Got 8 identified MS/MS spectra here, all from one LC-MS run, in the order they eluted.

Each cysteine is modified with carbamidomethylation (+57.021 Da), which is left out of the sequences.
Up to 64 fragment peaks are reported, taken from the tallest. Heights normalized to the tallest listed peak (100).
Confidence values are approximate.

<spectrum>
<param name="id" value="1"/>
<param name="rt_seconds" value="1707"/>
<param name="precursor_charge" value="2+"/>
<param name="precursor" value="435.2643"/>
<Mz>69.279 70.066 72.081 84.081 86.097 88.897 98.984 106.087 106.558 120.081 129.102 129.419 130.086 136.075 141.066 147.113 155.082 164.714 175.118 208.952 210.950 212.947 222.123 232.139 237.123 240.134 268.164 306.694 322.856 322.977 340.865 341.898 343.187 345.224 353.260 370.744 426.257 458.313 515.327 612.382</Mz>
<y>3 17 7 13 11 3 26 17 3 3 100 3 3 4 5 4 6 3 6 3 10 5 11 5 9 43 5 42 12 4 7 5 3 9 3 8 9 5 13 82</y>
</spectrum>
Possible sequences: {"EKPGILGR": "very high"}
Identified fragments:
- imm P, 70.066
- imm K-NH3, 84.081
- imm L/I, 86.097
- int PG, 155.082
- y1, 175.118
- y2, 232.139
- b2-H2O, 240.134
- int PGI, 268.164
- y6++, 306.694
- y3, 345.224
- y7++, 370.744
- prec-H2O++, 426.257
- y4, 458.313
- y5, 515.327
- y6, 612.382

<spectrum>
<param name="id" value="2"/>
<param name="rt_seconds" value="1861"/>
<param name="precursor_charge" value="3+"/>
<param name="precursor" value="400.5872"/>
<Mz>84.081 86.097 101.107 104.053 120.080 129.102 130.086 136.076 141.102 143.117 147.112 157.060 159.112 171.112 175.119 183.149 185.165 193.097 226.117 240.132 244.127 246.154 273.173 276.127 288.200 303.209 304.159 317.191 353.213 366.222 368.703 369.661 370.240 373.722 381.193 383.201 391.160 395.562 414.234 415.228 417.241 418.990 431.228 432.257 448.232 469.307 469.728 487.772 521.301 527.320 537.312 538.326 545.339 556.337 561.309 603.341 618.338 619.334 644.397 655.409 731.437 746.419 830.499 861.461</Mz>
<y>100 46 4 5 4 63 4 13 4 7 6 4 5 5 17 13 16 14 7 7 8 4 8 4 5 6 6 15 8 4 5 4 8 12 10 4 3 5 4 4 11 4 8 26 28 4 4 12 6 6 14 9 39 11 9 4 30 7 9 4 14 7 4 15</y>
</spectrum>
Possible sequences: {"KQLVSVIERK": "very high"}
Identified fragments:
- imm K-NH3, 84.081
- imm L/I, 86.097
- a1, 101.107
- b2-H2O++, 120.080
- y1-H2O, 129.102
- y1-NH3, 130.086
- y1, 147.112
- b2-NH3, 240.132
- y4++, 273.173
- y2, 303.209
- b3-NH3, 353.213
- y6++, 366.222
- b3, 370.240
- y3-NH3, 415.228
- y3, 432.257
- b4, 469.307
- b9++, 527.320
- b5-H2O, 538.326
- y4, 545.339
- b5, 556.337
- y5, 644.397
- b6, 655.409
- y6, 731.437
- y7, 830.499

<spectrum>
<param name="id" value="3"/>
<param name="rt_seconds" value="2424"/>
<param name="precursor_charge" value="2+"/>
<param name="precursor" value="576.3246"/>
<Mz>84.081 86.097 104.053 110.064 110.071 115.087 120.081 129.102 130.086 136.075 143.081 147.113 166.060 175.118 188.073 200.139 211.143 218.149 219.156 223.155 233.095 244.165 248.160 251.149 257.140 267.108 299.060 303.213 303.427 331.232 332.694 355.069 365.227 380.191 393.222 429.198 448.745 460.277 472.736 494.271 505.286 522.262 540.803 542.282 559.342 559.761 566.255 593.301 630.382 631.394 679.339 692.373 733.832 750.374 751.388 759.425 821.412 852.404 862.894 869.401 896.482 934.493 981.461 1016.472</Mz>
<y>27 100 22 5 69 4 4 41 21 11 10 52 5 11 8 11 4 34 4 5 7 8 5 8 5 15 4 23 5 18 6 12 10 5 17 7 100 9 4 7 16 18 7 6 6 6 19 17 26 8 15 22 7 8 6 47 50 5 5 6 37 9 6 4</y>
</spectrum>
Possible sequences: {"AAIHEAVEIAK": "very high"}
Identified fragments:
- imm K-NH3, 84.081
- imm L/I, 86.097
- imm H, 110.071
- a2, 115.087
- y1-H2O, 129.102
- y1-NH3, 130.086
- b2, 143.081
- y1, 147.113
- y2-H2O, 200.139
- y2, 218.149
- int IH-CO, 223.155
- int IH, 251.149
- int HE, 267.108
- y3, 331.232
- a4, 365.227
- int IHE, 380.191
- b4, 393.222
- int EAVE, 429.198
- y8++, 448.745
- y4, 460.277
- b10-H2O++, 494.271
- y9++, 505.286
- b5, 522.262
- y10++, 540.803
- y5, 559.342
- b6, 593.301
- y6, 630.382
- b7, 692.373
- y7, 759.425
- b8, 821.412
- y8, 896.482
- b9, 934.493

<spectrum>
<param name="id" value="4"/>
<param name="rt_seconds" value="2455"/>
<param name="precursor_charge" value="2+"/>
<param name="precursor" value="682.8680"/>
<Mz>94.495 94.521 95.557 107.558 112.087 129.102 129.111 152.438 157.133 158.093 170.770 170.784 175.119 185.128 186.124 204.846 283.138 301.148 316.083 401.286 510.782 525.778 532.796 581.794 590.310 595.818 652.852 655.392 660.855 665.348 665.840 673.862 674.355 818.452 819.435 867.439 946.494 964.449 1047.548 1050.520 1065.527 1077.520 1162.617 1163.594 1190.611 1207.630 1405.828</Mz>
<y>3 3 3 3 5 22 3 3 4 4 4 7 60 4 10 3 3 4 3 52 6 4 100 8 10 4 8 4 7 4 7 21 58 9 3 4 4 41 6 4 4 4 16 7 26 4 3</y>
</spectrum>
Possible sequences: {"GKDTQYRDLLR": "very high"}
Identified fragments:
- imm R-NH3, 112.087
- y1-NH3, 158.093
- y1, 175.119
- b2, 186.124
- b3-H2O, 283.138
- b3, 301.148
- y3, 401.286
- y8++, 532.796
- y9-NH3++, 581.794
- y9++, 590.310
- b10++, 595.818
- y5-NH3, 655.392
- prec-H2O++, 673.862
- prec-NH3++, 674.355
- y6-NH3, 818.452
- b8, 964.449
- y8-NH3, 1047.548
- a10, 1162.617
- b10, 1190.611

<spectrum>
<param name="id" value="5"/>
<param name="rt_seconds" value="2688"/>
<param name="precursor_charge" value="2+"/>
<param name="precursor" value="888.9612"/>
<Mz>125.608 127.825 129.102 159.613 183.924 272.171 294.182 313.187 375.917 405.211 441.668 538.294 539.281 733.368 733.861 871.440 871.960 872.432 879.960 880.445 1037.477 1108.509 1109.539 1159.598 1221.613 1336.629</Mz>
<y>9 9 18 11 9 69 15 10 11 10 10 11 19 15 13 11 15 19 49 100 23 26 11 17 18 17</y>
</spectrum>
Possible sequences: {"QLAKDIAGDENKAEFK": "high"}
Identified fragments:
- y1-H2O, 129.102
- y2, 294.182
- b3, 313.187
- y3-H2O, 405.211
- b5-H2O, 538.294
- b5-NH3, 539.281
- b14-H2O++, 733.368
- b14-NH3++, 733.861
- prec-H2O++, 879.960
- prec-NH3++, 880.445
- y9, 1037.477
- y10, 1108.509
- y11, 1221.613
- y12, 1336.629

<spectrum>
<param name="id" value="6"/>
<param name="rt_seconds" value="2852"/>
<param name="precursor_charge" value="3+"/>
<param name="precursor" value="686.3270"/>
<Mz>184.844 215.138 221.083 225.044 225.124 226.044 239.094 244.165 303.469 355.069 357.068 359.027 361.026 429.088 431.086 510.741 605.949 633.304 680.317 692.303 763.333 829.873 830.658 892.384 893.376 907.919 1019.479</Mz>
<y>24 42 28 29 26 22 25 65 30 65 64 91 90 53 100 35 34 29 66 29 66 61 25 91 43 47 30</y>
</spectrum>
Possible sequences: {"ELGVHDADSLKEACEQQK": "high"}
Identified fragments:
- a2, 215.138
- b2-H2O, 225.124
- y8++, 510.741
- b6-H2O, 633.304
- prec-H2O+++, 680.317
- y5, 692.303
- y6, 763.333
- y14++, 829.873
- y7, 892.384
- y16++, 907.919
- b10-H2O, 1019.479

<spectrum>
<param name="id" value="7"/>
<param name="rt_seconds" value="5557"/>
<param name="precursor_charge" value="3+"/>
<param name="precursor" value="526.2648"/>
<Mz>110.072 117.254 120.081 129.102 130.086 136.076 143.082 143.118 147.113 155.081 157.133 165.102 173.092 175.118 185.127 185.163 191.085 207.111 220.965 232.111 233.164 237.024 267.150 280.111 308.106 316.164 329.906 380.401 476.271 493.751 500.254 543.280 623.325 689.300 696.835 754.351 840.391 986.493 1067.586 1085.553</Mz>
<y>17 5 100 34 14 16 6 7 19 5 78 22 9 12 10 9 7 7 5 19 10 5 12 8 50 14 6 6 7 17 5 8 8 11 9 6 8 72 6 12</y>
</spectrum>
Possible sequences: {"AIFCVPEHFSIEK": "high"}
Identified fragments:
- imm H, 110.072
- imm F, 120.081
- y1-H2O, 129.102
- y1-NH3, 130.086
- y1, 147.113
- a2, 157.133
- b2, 185.127
- int FC-CO, 280.111
- int FC, 308.106
- y4, 476.271
- y8++, 493.751
- y9++, 543.280
- y11++, 696.835
- y8, 986.493
- y9, 1085.553

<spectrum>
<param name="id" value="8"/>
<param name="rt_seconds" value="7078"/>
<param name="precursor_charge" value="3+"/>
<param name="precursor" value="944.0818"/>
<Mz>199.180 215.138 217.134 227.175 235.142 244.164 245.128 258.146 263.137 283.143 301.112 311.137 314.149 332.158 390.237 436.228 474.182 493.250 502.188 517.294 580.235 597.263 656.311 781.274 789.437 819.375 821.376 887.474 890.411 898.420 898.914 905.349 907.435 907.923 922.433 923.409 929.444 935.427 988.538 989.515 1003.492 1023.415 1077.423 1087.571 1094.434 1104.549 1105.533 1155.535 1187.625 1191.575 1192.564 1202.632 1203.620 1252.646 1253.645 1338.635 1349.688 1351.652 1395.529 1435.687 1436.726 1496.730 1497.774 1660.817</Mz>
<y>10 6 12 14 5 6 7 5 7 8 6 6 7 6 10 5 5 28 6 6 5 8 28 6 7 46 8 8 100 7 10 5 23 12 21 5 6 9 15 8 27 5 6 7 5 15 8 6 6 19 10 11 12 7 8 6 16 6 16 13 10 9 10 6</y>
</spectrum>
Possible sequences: {"NGENSICFTAGEDPFSTIAYYGFNR": "very high"}
Identified fragments:
- int TI, 215.138
- int PF-CO, 217.134
- int PF, 245.128
- b3, 301.112
- int PFS-H2O, 314.149
- int PFS, 332.158
- y3, 436.228
- y4, 493.250
- b5, 502.188
- b6-H2O, 597.263
- y5, 656.311
- y6, 819.375
- y7, 890.411
- b8-NH3, 905.349
- y8, 1003.492
- b9, 1023.415
- b10-NH3, 1077.423
- y9, 1104.549
- y10, 1191.575
- y11, 1338.635
- b13, 1395.529
- y12, 1435.687

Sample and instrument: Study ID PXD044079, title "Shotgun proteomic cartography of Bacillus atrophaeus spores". The biological material was derived from Bacillus atrophaeus ATCC 9372. Enzymatic digestion was performed using trypsin. The experiment used Q Exactive HF as its mass spectrometer.